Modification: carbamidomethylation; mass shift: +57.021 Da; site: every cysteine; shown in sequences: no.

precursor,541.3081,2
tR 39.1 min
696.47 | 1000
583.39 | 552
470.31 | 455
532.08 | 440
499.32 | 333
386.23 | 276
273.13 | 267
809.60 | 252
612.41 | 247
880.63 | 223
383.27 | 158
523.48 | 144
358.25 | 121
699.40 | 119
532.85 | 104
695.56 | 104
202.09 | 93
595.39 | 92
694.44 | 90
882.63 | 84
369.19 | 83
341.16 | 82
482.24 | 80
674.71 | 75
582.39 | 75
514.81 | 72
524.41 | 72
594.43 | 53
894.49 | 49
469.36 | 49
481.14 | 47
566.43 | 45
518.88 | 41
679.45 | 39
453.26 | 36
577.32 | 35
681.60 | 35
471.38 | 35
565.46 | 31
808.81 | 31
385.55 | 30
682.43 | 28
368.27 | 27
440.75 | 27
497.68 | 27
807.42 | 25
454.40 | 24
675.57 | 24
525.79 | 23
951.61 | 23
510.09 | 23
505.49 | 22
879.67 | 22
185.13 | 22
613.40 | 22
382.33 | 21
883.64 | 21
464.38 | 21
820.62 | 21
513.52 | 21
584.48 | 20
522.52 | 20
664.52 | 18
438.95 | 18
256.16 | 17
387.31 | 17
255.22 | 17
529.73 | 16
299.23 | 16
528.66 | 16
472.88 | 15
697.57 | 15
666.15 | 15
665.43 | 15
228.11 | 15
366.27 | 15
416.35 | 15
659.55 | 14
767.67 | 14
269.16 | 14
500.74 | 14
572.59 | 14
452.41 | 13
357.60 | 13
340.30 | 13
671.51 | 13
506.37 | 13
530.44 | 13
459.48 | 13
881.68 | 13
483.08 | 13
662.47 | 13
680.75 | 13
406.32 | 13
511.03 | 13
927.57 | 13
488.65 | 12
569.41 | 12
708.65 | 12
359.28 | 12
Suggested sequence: SNAIILSNNK(+8.01) (99%)
Mods: a heavy SILAC label on K10 | Chemical formula: C39[13C]6H80N12[15N]2O16 | Calculated mass: 1080.6019 Da | Precursor error: -0.2 ppm | Bond coverage: 6 of 9 | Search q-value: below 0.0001 | Neutral mass: 1080.602 Da
Interpreted peaks: 185.13 b2-NH3, 202.09 b2, 273.13 b3, 358.25 a4, 368.27 b4-H2O, 369.19 b4-NH3, 383.27 y3, 386.23 b4, 387.31 b4 M+1, 453.26 y4-NH3, 470.31 y4, 482.24 b5-NH3, 483.08 b5-NH3 M+1, 499.32 b5, 532.08 p-H2O 2+, 566.43 y5-NH3, 583.39 y5, 594.43 b6-H2O, 595.39 b6-NH3, 612.41 b6, 613.40 b6 M+1, 679.45 y6-NH3, 696.47 y6, 697.57 y6 M+1, 699.40 b7, 809.60 y7, 880.63 y8, 881.68 y8 M+1

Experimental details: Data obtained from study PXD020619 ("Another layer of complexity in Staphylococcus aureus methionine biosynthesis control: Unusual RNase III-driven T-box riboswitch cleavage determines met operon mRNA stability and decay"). The sample derives from Staphylococcus aureus subsp. aureus str. Newman. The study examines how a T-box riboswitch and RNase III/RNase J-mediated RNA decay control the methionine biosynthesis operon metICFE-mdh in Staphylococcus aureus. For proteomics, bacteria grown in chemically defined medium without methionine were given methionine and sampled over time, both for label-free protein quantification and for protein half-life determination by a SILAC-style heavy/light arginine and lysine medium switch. Proteins were proteolysed with trypsin. The experiment used CID for fragmentation. Low-resolution MS/MS; allow 0.5 m/z on fragment masses.